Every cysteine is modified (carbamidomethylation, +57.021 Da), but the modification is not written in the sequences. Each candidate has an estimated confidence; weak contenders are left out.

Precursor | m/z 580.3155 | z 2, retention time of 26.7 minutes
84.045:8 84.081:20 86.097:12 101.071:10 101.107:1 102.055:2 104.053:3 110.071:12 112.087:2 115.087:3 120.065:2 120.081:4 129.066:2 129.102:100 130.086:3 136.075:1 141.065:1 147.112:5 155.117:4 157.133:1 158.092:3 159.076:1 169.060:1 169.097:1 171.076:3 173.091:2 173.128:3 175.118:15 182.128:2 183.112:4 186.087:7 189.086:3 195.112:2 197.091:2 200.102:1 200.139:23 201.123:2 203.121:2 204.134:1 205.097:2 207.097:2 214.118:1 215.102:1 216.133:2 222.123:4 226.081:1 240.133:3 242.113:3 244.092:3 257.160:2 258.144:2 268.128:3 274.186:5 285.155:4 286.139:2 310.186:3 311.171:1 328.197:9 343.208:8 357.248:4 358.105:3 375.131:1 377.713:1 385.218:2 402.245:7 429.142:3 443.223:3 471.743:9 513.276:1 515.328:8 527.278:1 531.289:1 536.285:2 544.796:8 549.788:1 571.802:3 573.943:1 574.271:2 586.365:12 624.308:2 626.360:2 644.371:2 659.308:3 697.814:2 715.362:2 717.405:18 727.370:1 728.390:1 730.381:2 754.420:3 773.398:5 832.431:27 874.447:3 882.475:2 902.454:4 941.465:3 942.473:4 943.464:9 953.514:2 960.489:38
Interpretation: AKQDMALQVR (prob. 0.99)
Formula: C48H86N16O15S
Calculated mass: 1158.6179 Da
Intensity explained: 51%
Bond coverage: 9 of 9
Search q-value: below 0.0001
Taxon: Sparus aurata
Precursor neutral mass: 1158.616 Da
Order not shown by the fragments: none
Fragment annotation: y8 960.489, y7 832.431, b2 200.139, imm K-17 84.081, y6 717.405, y1 175.118, y5 586.365, imm L/I 86.097, imm Q 101.071, y8-17 943.464, b3 328.197, y8-18^2+ 471.743, y4 515.328, y9^2+ 544.796, imm Q-17 84.045, y3 402.245, y2 274.186, b2-17 183.112, y8-18 942.473, p-17^2+ 571.802, b3-18 310.186, internal QD 244.092, imm M 104.053, b4 443.223, y1-17 158.092, y2-17 257.160, y3-17 385.218, b2-18 182.128, y9-17^2+ 536.285, imm R-17 112.087, b3-17 311.171, internal QDM 375.131, imm K 101.107

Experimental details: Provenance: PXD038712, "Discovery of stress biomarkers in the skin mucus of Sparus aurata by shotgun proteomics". Sample organism: Sparus aurata. Proteolytic enzyme: trypsin. The spectra were recorded on Q Exactive.